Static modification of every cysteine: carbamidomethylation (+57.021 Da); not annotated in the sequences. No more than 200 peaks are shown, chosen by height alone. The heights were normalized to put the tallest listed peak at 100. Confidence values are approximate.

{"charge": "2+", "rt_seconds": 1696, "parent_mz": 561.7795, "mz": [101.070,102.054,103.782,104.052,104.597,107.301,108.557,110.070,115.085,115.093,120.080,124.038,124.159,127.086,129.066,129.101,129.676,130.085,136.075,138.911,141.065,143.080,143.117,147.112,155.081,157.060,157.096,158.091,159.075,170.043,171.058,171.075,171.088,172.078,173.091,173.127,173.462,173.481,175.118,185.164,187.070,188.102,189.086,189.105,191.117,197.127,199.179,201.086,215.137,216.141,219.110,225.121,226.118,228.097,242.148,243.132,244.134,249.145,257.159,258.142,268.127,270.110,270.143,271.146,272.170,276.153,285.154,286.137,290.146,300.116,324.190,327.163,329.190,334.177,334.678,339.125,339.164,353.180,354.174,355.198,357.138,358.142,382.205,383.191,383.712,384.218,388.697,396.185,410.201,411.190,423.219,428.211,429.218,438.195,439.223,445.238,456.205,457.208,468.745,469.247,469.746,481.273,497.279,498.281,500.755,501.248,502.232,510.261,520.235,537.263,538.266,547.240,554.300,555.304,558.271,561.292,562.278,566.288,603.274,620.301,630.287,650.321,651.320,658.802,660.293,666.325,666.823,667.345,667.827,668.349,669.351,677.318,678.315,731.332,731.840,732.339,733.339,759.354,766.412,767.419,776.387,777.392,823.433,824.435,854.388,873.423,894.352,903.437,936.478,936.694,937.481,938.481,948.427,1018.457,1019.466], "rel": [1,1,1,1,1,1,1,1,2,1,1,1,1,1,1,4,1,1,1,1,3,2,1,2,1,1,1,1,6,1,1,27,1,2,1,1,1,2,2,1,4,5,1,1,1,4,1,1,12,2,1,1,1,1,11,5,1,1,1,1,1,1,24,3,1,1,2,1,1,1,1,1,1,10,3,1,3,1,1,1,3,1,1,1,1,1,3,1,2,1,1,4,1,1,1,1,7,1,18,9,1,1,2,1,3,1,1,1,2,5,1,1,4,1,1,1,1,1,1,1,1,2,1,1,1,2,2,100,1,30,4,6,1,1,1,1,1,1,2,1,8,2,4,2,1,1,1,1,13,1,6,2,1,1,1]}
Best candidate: GEP(ox)GVP(ox)GPAGPR
Probability correct: 90%
Chemical formula: C47H75N15O17; Theoretical neutral mass: 1121.5465 Da; Error: -1.9 ppm; Explained intensity: 71%; Cleavages seen: 9 of 11
Labelled peaks: 101.070 AG-CO internal | 102.054 immonium E | 127.086 GP-CO internal | 129.066 AG internal | 129.101 GV-CO internal | 143.080 P(ox)G-CO internal | 155.081 GP internal | 157.096 GV internal | 158.091 y1-NH3 | 159.075 a2 | 171.075 P(ox)G internal | 172.078 P(ox)G internal iso1 | 175.118 y1 | 187.070 b2 | 226.118 GPA internal | 268.127 P(ox)GP internal | 270.143 P(ox)GV internal | 271.146 P(ox)GV internal iso1 | 272.170 y2 | 300.116 b3 | 327.163 GVP(ox)G internal | 329.190 y3 | 334.177 y7 2+ | 334.678 y7 2+ iso1 | 339.125 b4-H2O | 339.164 P(ox)GPA internal | 357.138 b4 | 358.142 b4 iso1 | 383.191 P(ox)GVP(ox) internal | 383.712 y8 2+ | 396.185 P(ox)GPAG internal | 428.211 a5 | 429.218 a5 iso1 | 438.195 b5-H2O | 456.205 b5 | 457.208 b5 iso1 | 468.745 y10 2+ | 469.247 y10 2+ iso1 | 469.746 y10 2+ iso2 | 497.279 y5 | 498.281 y5 iso1 | 537.263 P(ox)GVP(ox)GP internal | 538.266 P(ox)GVP(ox)GP internal iso1 | 554.300 y6 | 555.304 y6 iso1 | 650.321 y7-NH3 | 651.320 y7-NH3 iso1 | 667.345 y7 | 668.349 y7 iso1 | 669.351 y7 iso2 | 766.412 y8 | 767.419 y8 iso1 | 823.433 y9 | 824.435 y9 iso1 | 936.478 y10 | 937.481 y10 iso1 | 938.481 y10 iso2 | 948.427 b11

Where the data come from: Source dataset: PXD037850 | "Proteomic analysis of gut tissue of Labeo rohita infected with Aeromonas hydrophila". Sample source (organism): Labeo rohita. Recorded for this sample: material: intestine tissue; treatment: vehicle (PBS injection); time: 48 hours post infection. The digesting enzyme was trypsin. Spectra from Orbitrap Fusion, fragmentation method HCD.